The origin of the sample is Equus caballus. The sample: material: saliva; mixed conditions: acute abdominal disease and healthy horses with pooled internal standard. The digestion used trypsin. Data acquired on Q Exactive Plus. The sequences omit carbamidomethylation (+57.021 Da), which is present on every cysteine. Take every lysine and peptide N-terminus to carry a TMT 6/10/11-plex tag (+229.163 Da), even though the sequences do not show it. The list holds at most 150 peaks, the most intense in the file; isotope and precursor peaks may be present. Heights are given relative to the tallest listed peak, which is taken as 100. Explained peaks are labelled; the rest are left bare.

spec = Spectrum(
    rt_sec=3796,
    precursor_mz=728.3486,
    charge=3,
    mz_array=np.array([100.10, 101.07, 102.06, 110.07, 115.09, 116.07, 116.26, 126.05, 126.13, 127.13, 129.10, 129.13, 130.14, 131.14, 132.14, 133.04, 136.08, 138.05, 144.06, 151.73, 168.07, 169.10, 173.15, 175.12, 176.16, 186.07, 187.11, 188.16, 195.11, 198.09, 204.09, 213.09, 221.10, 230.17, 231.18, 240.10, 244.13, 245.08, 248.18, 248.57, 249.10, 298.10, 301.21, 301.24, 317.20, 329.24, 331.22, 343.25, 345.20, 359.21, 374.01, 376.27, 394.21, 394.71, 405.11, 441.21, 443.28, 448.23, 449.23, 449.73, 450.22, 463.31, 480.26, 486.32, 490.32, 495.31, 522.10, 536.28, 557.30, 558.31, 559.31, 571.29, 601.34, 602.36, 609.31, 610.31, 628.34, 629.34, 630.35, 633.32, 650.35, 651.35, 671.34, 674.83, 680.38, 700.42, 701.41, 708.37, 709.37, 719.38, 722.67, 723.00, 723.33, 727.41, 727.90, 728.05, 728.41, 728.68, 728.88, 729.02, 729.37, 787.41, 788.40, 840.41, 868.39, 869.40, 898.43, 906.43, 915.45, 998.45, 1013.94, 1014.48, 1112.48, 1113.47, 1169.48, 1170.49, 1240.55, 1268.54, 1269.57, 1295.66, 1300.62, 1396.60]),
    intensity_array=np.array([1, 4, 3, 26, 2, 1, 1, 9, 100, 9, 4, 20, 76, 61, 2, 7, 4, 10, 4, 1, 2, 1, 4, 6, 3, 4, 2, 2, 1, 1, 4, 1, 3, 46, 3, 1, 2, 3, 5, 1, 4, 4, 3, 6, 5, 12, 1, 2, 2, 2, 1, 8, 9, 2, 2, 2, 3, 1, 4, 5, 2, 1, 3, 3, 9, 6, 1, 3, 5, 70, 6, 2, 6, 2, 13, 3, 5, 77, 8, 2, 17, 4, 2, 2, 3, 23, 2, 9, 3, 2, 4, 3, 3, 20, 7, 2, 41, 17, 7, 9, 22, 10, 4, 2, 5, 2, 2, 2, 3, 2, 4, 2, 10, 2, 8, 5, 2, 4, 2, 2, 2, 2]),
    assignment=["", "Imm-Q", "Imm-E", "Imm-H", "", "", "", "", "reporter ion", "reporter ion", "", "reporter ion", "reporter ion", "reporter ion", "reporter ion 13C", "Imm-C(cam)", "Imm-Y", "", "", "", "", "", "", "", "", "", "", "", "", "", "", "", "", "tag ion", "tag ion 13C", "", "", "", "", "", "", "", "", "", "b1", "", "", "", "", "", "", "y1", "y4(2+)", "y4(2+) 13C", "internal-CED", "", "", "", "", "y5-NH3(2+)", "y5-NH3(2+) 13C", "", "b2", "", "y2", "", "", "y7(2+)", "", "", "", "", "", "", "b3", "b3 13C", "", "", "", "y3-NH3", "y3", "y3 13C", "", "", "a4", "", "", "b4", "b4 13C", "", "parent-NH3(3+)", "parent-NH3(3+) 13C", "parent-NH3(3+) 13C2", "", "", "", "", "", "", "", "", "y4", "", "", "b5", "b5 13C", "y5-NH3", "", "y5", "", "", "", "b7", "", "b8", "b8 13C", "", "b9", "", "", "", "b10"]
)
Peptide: SYEVCEDGVQHCNK
Posterior probability: 99%
PTMs: only the fixed ones | Formula: C85[13C]8H145N23[15N]2O31S2 | Theoretical neutral mass: 2182.0189 Da | Precursor mass error: +2.3 ppm | Source protein: VWFD domain-containing protein (F6WJD5) | Precursor neutral mass: 2182.024 Da | Order not fixed by the main ion series: E6-D7